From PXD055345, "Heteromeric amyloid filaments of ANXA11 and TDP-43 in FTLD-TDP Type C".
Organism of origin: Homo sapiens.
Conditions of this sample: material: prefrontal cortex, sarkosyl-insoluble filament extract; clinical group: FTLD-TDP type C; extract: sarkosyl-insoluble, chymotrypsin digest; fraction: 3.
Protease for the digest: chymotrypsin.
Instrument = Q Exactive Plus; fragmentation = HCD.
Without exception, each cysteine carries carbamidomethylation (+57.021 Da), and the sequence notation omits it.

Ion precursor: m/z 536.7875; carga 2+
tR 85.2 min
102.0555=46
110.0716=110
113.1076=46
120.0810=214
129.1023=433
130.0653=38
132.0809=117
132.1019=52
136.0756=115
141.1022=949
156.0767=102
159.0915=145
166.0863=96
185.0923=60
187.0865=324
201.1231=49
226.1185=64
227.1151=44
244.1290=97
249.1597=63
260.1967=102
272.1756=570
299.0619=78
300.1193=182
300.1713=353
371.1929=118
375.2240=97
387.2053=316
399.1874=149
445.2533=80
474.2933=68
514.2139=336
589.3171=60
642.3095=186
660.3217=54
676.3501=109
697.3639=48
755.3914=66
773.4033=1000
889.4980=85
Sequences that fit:
1. LWPSDVDKL, near certain, 99%
PTMs: none; Elemental formula: C50H77N11O15; Theoretical neutral mass: 1071.5601 Da; Precursor error: +0.4 ppm; Matched intensity: 55%; Backbone bonds with an ion: 7 of 8; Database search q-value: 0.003; Measured neutral mass: 1071.560 Da; Peptide ends: one end was not made by the enzyme; Order not fixed by the main ion series: L1-W2
Explained peaks: 132.1019 y1; 260.1967 y2; 375.2240 y3; 474.2933 y4; 589.3171 y5; 676.3501 y6; 773.4033 y7; 387.2053 y7 2+; 300.1713 b2; 755.3914 y7-H2O; 272.1756 a2; 185.0923 int(PS); 244.1290 int(DK); 300.1193 int(PSD); 399.1874 int(PSDV); 514.2139 int(PSDVD); 642.3095 int(PSDVDK); 159.0915 imm(W)